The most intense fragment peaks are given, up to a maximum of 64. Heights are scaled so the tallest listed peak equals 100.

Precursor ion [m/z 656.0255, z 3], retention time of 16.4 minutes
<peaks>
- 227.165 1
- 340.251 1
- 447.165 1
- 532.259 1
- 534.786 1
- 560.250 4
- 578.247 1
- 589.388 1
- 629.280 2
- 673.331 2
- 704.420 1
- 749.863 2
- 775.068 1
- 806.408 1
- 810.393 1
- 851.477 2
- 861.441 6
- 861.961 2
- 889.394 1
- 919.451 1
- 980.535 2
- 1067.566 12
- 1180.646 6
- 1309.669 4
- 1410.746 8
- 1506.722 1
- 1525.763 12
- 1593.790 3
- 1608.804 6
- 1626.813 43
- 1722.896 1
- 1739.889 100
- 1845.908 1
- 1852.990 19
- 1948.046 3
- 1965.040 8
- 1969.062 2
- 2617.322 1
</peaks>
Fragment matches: 589.39 (y5), 704.42 (y6), 851.48 (y7), 980.54 (y8), 1067.57 (y9), 1180.65 (y10), 1309.67 (y11), 1410.75 (y12), 1525.76 (y13), 1626.81 (y14), 1739.89 (y15), 1852.99 (y16), 340.25 (b3), 1608.80 (y14-H2O), 1722.90 (y15-NH3), 861.44 (y15-H2O 2+), 861.96 (y15-NH3 2+), 447.17 (internal-TDTE)
Sequence: IIITDTEISEFDVKKSK (confidence 0.99)
Elemental formula: C88H148N20O30
Monoisotopic mass: 1965.0670 Da
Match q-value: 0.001
Protein: A-kinase anchor protein 5 (Akap5, P24587)
Protein positions: 627-643
Protein's organism: Rattus norvegicus
Observed mass: 1965.055 Da
Order taken from the database: V13-K17

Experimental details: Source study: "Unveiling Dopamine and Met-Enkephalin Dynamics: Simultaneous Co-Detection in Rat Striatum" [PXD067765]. organism=Rattus norvegicus. The sample: material: striatal slice releasate; extract: C18 microbead capture. No protease digestion was performed before the peptides were measured. Instrument for these spectra: timsTOF Pro 2.